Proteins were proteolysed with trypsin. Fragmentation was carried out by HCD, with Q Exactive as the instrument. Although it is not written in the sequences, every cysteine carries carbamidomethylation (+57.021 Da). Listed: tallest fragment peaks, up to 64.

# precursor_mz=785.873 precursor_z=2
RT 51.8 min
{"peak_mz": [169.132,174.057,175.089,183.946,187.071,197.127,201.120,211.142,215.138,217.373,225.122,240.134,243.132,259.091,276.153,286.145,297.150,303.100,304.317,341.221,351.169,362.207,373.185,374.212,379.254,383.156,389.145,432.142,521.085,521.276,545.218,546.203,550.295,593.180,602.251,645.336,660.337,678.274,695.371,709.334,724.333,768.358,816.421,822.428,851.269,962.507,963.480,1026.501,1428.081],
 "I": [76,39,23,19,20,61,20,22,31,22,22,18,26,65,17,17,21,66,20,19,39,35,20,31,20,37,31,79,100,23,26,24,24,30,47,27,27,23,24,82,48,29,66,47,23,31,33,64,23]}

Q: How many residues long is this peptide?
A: Residue count: 14.

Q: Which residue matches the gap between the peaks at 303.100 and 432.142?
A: The gap equals 129.042 and corresponds to glutamate (E), which has a residue mass of 129.043.

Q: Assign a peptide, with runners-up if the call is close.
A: (+42.01)-MEEIGFLGMGIM(+15.99)GK (prob. 0.99)

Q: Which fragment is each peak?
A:
174.057  b1
303.100  b2
351.169  y3
432.142  b3
521.276  y5
545.218  b4
602.251  b5
645.336  y7-CH4SO
709.334  y7
822.428  y8
962.507  y10-CH4SO
1026.501  y10